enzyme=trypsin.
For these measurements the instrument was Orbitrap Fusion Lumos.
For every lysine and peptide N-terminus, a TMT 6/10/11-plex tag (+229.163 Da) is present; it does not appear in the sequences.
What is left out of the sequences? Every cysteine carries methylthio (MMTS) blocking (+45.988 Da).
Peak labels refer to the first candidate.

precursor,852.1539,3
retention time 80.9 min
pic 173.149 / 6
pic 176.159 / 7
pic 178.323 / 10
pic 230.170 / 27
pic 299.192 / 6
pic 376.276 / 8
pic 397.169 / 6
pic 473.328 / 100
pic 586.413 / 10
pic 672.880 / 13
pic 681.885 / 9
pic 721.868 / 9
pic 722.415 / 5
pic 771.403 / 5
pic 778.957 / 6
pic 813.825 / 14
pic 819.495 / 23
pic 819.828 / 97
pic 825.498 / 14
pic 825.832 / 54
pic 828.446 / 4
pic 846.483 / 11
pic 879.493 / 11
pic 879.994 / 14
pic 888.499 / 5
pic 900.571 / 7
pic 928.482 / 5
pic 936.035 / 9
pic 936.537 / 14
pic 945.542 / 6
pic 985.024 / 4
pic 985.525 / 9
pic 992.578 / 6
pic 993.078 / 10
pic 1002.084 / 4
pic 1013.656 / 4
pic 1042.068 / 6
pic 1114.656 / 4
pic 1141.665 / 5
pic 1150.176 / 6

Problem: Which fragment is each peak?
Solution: y1 +K at 376.276; y2 +P at 473.328; y3 +I at 586.413; y6 +SNL at 900.571; y7 +L at 1013.656; b1 +S(ph) at 397.169; b9++ at 721.868; b10++ +V at 771.403; b13++ +LSN at 928.482; b14++ +L at 985.024; b9-H3PO4++ at 672.880; b10-H3PO4++ at 722.415; b11-H3PO4++ at 778.957; b13-H3PO4++ at 879.493; b14-H3PO4++ at 936.035; b15-H3PO4++ at 992.578; precursor-H3PO4+++ at 819.495; precursor-NH3+++ at 846.483; whole tag at 230.170; b13-H3PO4++ 13C at 879.994; b14-H3PO4++ 13C at 936.537; b14++ 13C at 985.525; b15-H3PO4++ 13C at 993.078

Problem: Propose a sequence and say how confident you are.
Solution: S(ph)ASSTNLKDVLSNLIPK
How sure: 0.90

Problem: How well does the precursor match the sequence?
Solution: The m/z calculates to 852.1535, so the error is +0.4 ppm.

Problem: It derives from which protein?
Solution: Citrate synthase, mitochondrial (Cs, Q9CZU6), residues 27 to 43.